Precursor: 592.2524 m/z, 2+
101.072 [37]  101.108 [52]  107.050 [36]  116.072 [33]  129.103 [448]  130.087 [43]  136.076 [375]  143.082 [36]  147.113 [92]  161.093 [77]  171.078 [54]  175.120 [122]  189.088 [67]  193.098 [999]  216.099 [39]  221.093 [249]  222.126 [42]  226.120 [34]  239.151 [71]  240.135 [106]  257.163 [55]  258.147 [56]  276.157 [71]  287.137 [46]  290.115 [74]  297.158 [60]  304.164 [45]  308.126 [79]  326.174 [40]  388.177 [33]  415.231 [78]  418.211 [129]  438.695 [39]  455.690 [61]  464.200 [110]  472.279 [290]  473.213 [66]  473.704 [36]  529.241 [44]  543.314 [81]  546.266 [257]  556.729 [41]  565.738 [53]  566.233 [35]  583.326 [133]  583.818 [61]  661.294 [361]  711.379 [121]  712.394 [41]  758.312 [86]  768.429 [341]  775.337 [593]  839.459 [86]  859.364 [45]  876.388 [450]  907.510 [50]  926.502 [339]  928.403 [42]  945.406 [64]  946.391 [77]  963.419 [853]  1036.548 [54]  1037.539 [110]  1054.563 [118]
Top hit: GYSTNDQNER, fairly high
Elemental formula: C46H70N16O21
Calculated monoisotopic mass: 1182.4901 Da
Bond coverage: 8 of 9
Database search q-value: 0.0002
Protein: Oligopeptide-binding protein AppA (DEACI_0156, A0A8S0X2W0)
Protein positions: 492-501
Stretches of unproven order: G1-Y2
Fragment annotation: 175.120 is y1 +R | 304.164 is y2 +E | 418.211 is y3 +N | 546.266 is y4 +Q | 661.294 is y5 +D | 775.337 is y6 +N | 388.177 is y6²⁺ | 876.388 is y7 +T | 438.695 is y7²⁺ | 963.419 is y8 +S | 221.093 is b2 +GY | 308.126 is b3 +S | 287.137 is y2-NH3 | 529.241 is y4-NH3 | 758.312 is y6-NH3 | 859.364 is y7-NH3 | 945.406 is y8-H2O | 946.391 is y8-NH3 | 473.213 is y8-H2O²⁺ | 473.704 is y8-NH3²⁺ | 290.115 is b3-H2O | 193.098 is a2 | 161.093 is internal-ST-CO | 171.078 is internal-ST-H2O | 189.088 is internal-ST | 216.099 is internal-TN | 101.072 is imm. Q | 136.076 is imm. Y
Another precursor seems to contribute: KQSAPQAPVEK, 2+, precursor 591.83. Ions: 147.113 is y1 | 257.163 is b2 | 276.157 is y2 | 415.231 is b4 | 472.279 is y4 | 543.314 is y5 | 711.379 is b7 | 768.429 is y7 | 907.510 is b9 | 926.502 is y9 | 1036.548 is b10 | 1054.563 is y10

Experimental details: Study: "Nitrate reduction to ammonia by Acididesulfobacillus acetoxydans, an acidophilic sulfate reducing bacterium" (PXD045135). Organism of origin: Acididesulfobacillus acetoxydans. The sample: strain: DSM 29876; material: cells; medium: anoxic basal medium with glycerol and yeast extract; time: mid-exponential phase; treatment: nitrate as electron acceptor (20 mM nitrate). Digestion of the proteins employed trypsin. How were the spectra acquired? On Orbitrap Exploris 480, using HCD.